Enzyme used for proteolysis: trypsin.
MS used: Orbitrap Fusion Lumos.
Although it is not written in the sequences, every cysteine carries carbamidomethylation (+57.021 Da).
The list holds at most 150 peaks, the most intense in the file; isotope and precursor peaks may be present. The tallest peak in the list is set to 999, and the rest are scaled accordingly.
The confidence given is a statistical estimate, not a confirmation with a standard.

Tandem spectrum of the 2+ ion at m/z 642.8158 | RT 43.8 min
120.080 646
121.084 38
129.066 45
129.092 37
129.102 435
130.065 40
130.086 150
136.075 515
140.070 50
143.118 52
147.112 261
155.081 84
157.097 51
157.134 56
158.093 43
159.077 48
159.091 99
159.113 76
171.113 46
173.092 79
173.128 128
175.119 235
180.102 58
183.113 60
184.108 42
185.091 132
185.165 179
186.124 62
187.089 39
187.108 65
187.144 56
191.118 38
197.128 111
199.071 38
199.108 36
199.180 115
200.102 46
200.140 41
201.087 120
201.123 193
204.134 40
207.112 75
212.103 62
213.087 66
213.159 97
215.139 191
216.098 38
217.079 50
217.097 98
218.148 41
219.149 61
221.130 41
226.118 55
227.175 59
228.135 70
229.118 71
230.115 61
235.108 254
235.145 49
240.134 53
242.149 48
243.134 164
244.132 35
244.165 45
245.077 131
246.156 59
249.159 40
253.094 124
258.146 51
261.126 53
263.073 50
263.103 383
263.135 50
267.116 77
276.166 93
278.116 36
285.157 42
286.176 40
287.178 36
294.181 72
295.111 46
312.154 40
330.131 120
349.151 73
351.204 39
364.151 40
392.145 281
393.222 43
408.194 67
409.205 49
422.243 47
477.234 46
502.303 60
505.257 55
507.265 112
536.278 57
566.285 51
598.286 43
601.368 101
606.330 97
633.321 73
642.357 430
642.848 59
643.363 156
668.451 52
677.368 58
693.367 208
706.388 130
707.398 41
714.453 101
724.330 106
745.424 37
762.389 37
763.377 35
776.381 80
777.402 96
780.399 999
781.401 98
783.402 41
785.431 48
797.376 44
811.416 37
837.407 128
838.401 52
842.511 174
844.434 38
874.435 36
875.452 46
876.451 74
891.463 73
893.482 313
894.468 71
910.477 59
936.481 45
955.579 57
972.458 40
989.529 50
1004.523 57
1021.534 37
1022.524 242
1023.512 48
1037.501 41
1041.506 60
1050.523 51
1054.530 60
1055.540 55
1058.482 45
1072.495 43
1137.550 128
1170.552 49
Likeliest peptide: FDEISSVNFAR
Certainty: confident, 99%
Mods: none
Molecular formula: C57H85N15O19
Precursor mass error: +1.9 ppm
Bond coverage: 10 of 10
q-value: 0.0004
Stretches of unproven order: none
Fragment matches: y7 = 780.399, F immonium = 120.080, b2 = 263.103, y8 = 893.482, b3 = 392.145, a2 = 235.108, y9 = 1022.524, y1 = 175.119, y6 = 693.367, y10 = 1137.550, y4 = 507.265, y7 isotope = 781.401, y5 = 606.330, y8-NH3 = 876.451, y2 = 246.156, y9-H2O = 1004.523, y3 = 393.222, y1-NH3 = 158.093, a3 = 364.151, F immonium isotope = 121.084, y7-H2O = 762.389, y7-NH3 = 763.377